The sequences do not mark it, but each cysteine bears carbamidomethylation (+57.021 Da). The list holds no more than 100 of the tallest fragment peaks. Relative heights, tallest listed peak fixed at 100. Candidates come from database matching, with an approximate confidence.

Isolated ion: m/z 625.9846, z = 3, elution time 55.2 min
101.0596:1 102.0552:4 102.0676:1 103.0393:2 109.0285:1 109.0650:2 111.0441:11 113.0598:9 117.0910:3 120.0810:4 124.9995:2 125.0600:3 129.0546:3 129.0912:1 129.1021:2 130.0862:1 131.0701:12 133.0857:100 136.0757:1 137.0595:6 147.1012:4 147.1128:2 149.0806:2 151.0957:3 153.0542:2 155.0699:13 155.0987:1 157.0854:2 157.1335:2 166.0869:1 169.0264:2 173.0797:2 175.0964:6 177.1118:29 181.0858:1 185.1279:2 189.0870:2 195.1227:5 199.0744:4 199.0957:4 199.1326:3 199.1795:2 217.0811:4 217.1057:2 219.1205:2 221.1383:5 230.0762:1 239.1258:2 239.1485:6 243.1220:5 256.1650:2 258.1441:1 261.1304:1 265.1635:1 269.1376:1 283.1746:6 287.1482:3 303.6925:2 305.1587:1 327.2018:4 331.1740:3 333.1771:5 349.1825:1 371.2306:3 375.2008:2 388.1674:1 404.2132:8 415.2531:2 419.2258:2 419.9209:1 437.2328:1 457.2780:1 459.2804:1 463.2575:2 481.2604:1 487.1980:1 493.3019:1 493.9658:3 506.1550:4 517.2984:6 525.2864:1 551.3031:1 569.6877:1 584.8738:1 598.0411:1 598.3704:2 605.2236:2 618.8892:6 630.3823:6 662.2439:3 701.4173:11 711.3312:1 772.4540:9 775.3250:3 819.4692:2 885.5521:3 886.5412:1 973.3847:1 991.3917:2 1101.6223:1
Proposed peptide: NDEM[Oxidation]VGISELAALIAGEK
P(correct): 99%
Chemical formula: C79H134N20O30S | Theoretical neutral mass: 1874.9295 Da | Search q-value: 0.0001
Assigned peaks: 102.0552 -> immonium E, 129.1021 -> y1-H2O, 130.0862 -> y1-NH3, 147.1128 -> y1, 230.0762 -> b2, 258.1441 -> y2-H2O, 333.1771 -> y3, 404.2132 -> y4, 506.1550 -> b4, 517.2984 -> y5, 605.2236 -> b5, 630.3823 -> y6, 662.2439 -> b6, 701.4173 -> y7, 711.3312 -> b7-CH4SO, 772.4540 -> y8, 775.3250 -> b7, 973.3847 -> b9-H2O, 991.3917 -> b9, 1101.6223 -> y11

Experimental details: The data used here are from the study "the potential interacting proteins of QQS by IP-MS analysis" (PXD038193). Sample species: Arabidopsis thaliana. Sample details: material: anthers; time: flower stage 12-15; genotype: wild type; extract: anti-FLAG immunoprecipitation. Cleavage enzyme: trypsin. The instrument in this experiment was LTQ; ions were fragmented by HCD.